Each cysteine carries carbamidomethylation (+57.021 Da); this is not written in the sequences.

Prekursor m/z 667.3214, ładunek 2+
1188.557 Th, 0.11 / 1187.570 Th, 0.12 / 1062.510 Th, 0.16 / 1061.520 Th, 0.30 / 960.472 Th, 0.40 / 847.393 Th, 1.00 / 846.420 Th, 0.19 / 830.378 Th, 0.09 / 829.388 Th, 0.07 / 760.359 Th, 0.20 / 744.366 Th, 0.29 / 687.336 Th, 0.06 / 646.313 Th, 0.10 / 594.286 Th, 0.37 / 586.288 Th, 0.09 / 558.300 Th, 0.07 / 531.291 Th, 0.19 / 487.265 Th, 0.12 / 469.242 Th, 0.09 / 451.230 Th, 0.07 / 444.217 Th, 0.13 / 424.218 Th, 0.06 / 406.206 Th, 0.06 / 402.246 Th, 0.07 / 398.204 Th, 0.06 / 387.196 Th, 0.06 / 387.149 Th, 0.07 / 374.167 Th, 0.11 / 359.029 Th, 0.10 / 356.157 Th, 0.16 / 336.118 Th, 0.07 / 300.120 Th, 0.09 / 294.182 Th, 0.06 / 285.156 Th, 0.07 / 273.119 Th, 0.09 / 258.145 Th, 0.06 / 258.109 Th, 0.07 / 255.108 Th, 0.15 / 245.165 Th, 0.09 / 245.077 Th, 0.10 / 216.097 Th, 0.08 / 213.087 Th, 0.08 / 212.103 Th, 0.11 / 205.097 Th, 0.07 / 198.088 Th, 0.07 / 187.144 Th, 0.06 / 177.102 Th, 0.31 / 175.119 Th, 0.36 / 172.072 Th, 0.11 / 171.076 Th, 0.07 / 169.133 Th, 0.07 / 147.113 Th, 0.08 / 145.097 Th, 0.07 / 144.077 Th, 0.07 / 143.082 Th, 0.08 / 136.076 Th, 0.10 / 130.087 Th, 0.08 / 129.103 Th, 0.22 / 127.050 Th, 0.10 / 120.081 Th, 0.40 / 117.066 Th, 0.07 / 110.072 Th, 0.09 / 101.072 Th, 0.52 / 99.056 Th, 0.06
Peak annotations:
m/z 101.072: immonium Q
m/z 117.066: a2
m/z 127.050: b2-H2O
m/z 175.119: y1
m/z 255.108: b3-H2O
m/z 273.119: b3
m/z 356.157: b4-H2O
m/z 374.167: b4
m/z 402.246: y3
m/z 469.242: b5-H2O
m/z 531.291: y4
m/z 586.288: y10-H2O++
m/z 646.313: y5
m/z 760.359: y6
m/z 829.388: y7-H2O
m/z 847.393: y7
m/z 960.472: y8
m/z 1061.520: y9
Peptide: GSQTLSNDENLR [near certain, 99%]
Matched intensity: 44%
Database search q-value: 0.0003
Order not fixed by the main ion series: G1-Q3, N10-L11

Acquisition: Enzyme used for proteolysis: trypsin. MS2 fragmentation method: HCD.